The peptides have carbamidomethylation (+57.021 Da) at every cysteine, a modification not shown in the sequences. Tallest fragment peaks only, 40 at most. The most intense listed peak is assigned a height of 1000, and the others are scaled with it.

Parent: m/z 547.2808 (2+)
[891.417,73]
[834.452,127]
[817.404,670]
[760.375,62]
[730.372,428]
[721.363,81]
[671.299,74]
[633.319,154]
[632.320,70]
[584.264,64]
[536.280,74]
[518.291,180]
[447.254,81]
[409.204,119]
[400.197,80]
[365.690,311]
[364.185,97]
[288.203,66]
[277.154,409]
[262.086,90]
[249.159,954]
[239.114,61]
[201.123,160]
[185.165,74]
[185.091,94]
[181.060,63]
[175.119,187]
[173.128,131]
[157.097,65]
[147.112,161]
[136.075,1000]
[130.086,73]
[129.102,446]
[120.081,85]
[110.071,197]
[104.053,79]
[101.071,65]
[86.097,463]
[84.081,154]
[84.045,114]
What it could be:
#1 YLSPDASNVK (99%)
Elemental formula: C48H76N12O17
Theoretical neutral mass: 1092.5451 Da
Error: +1.7 ppm
Intensity explained: 79%
Cleavages seen: 6 of 9
From protein: Presequence protease, mitochondrial (A0A7M7PZH9)
Order not fixed by the main ion series: Y1-L2, S7-V9
Annotation: 147.112 = y1, 447.254 = y4, 518.291 = y5, 633.319 = y6, 730.372 = y7, 365.690 = y7²⁺, 817.404 = y8, 409.204 = y8²⁺, 277.154 = b2, 364.185 = b3, 129.102 = y1-H2O, 130.086 = y1-NH3, 400.197 = y8-H2O²⁺, 249.159 = a2, 157.097 = internal SP-CO, 173.128 = internal LS-CO, 185.091 = internal SP, 201.123 = internal LS, 584.264 = internal PDASNV, 84.081 = imm. K-NH3, 86.097 = imm. L/I, 136.075 = imm. Y

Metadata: Origin (species): Nasonia vitripennis. Proteolysis: trypsin. The mass spectrometer was Q Exactive HF.